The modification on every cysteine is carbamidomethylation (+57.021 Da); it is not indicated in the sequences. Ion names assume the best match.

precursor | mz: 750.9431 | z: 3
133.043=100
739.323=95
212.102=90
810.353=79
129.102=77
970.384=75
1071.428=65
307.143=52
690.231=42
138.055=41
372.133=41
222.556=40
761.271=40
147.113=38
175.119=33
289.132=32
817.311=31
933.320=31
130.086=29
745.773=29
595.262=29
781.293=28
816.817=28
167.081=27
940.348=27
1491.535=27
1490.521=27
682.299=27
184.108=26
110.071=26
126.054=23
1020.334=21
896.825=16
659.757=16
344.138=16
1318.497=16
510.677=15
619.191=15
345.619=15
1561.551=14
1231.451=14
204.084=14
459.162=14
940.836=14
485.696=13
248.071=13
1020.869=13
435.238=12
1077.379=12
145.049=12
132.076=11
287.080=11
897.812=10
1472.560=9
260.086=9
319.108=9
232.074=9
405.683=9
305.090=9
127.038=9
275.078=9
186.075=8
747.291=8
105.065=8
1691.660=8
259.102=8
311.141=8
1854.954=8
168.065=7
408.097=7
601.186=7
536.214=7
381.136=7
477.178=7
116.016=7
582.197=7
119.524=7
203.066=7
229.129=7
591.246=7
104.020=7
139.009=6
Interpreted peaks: y1 (147.113), y2 (307.143), y3 (435.238), y4 (595.262), y5 (682.299), y6 (739.323), y7 (810.353), y7 2+ (405.683), y8 (970.384), y8 2+ (485.696), y9 (1071.428), y9 2+ (536.214), y10 (1231.451), y11 (1318.497), y11 2+ (659.757), y13 (1490.521), y13 2+ (745.773), y14 2+ (781.293), y15 2+ (816.817), y16 2+ (896.825), y17 2+ (940.348), y19 2+ (1077.379), b2 (212.102), b3 (372.133), b4 (459.162), b5 (619.191), b6 (690.231), b7 (761.271), b9 (933.320), b10 (1020.334), y1-H2O (129.102), y1-NH3 (130.086), y2-H2O (289.132), y8-NH3 2+ (477.178), y13-H2O (1472.560), b5-H2O (601.186), a2 (184.108), a3 (344.138), internal-DS (203.066), internal-CA (232.074), internal-CS (248.071), internal-GDS (260.086), internal-NC (275.078), internal-GSC-H2O (287.080), internal-GSC (305.090), internal-SCA (319.108), internal-CSC (408.097), immonium C(cam) (133.043), y13 isotope (1491.535)
Top hit: PNCSCAAGDSCTCAGSCKCK
How sure: very high, 99%
Elemental formula: C81H135N29O34S6
Theoretical neutral mass: 2249.8051 Da
Mass error: +1.1 ppm
Intensity explained: 75%
Bond coverage: 18 of 19
Source protein: Metallothionein-2 (MT2A, P02795)
Observed mass: 2249.807 Da
Order not fixed by the main ion series: G8-D9

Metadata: Organism of origin: Homo sapiens. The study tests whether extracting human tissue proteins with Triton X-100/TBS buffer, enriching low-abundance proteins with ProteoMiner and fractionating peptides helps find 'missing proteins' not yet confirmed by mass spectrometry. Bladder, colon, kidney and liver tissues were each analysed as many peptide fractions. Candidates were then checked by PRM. Sample details: material: liver tissue; method: LC-MS/MS, Q Exactive HF. Fragmented using HCD.